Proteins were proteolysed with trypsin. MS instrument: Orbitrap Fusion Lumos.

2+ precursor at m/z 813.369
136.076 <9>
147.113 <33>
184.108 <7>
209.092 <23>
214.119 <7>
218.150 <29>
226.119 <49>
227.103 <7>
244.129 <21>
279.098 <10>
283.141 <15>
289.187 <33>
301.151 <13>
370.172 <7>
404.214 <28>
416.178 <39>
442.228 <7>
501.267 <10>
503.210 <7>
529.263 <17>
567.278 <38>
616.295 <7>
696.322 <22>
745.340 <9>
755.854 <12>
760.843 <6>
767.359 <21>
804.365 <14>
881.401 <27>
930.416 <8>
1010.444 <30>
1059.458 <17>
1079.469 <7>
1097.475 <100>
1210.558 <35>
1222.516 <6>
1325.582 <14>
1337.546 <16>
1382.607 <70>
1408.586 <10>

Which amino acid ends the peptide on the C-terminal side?
Lysine (K).

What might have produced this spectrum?
DKGDLSENAEYDAAK, probability 0.99

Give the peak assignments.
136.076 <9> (imm Y)
147.113 <33> (y1)
184.108 <7> (?)
209.092 <23> (?)
214.119 <7> (?)
218.150 <29> (y2)
226.119 <49> (b2-H2O)
227.103 <7> (b2-NH3)
244.129 <21> (b2)
279.098 <10> (internal YD)
283.141 <15> (b3-H2O)
289.187 <33> (y3)
301.151 <13> (b3)
370.172 <7> (?)
404.214 <28> (y4)
416.178 <39> (b4)
442.228 <7> (?)
501.267 <10> (a5)
503.210 <7> (?)
529.263 <17> (b5)
567.278 <38> (y5)
616.295 <7> (b6)
696.322 <22> (y6)
745.340 <9> (b7)
755.854 <12> (y14++)
760.843 <6> (?)
767.359 <21> (y7)
804.365 <14> (parent-H2O++)
881.401 <27> (y8)
930.416 <8> (b9)
1010.444 <30> (y9)
1059.458 <17> (b10)
1079.469 <7> (y10-H2O)
1097.475 <100> (y10)
1210.558 <35> (y11)
1222.516 <6> (b11)
1325.582 <14> (y12)
1337.546 <16> (b12)
1382.607 <70> (y13)
1408.586 <10> (b13)

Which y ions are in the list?
y1, y2, y3, y4, y5, y6, y7, y8, y9, y10, y11, y12, y13 and y14.

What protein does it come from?
Transcription elongation factor GreA (greA, A5FJJ8), residues 39 to 53.